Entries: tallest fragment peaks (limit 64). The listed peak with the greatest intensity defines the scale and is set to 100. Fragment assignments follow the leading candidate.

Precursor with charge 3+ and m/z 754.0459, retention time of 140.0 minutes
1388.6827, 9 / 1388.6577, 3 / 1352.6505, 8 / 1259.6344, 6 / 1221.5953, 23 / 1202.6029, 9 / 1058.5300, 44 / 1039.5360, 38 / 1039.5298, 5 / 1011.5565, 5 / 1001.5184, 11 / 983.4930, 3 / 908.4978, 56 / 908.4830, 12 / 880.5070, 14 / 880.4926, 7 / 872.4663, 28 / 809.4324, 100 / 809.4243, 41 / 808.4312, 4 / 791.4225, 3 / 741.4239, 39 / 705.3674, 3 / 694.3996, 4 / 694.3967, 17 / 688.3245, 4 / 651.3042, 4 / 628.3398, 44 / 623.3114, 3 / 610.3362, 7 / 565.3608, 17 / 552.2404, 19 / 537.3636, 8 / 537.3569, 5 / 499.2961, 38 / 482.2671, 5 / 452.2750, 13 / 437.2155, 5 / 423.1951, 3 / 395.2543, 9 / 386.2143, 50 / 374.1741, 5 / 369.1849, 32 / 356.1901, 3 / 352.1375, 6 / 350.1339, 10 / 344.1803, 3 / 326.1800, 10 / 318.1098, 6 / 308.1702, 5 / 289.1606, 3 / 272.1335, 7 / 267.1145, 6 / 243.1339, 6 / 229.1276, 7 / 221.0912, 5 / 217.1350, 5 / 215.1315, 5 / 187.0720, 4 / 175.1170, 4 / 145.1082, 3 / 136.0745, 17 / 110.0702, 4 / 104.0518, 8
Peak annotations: 175.1170 y1, 289.1606 y3, 386.2143 y4, 499.2961 y5, 628.3398 y6, 741.4239 y7, 872.4663 y8, 1001.5184 y9, 1058.5300 y10, 1221.5953 y11, 1352.6505 y12, 395.2543 b2, 452.2750 b3, 565.3608 b4, 694.3996 b5, 809.4243 b6, 908.4978 b7, 1039.5360 b8, 1202.6029 b9, 1259.6344 b10, 1388.6577 b11, 272.1335 y3-NH3, 369.1849 y4-NH3, 482.2671 y5-NH3, 610.3362 y6-H2O, 983.4930 y9-H2O, 791.4225 b6-H2O, 537.3636 a4, 880.5070 a7, 187.0720 int GE, 221.0912 int YG, 243.1339 int LE, 308.1702 int HGL, 318.1098 int GEM, 350.1339 int YGE, 374.1741 int EML, 437.2155 int HGLE, 104.0518 M immonium, 110.0702 H immonium, 136.0745 Y immonium, 145.1082 whole tag
Ranked matches:
#1 (itraq4)-IHGLEDVMYGEMLELPGGR	very strong, 99%
Mods: an iTRAQ 4-plex tag on the N-terminus | Elemental formula: C96[13C]3H158N25[15N]O30S2 | Error: +0.4 ppm | Bond coverage: 16 of 18 | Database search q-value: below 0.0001 | Source protein: ATP synthase subunit alpha (atpA, B5ER44) | Location: 42-60 | Taxon: Acidithiobacillus ferrooxidans

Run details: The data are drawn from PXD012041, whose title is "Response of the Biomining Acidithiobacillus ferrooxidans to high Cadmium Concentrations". The sample was obtained from Acidithiobacillus ferrooxidans ATCC 53993. Sample details: strain: ATCC 53993; material: cells; itraq mix: control (114), adapted to 100 mM CdSO4 (115), 60 min shock in 75 mM CdSO4 (116). Protein cleavage by trypsin. Acquisition instrument: TripleTOF 5600.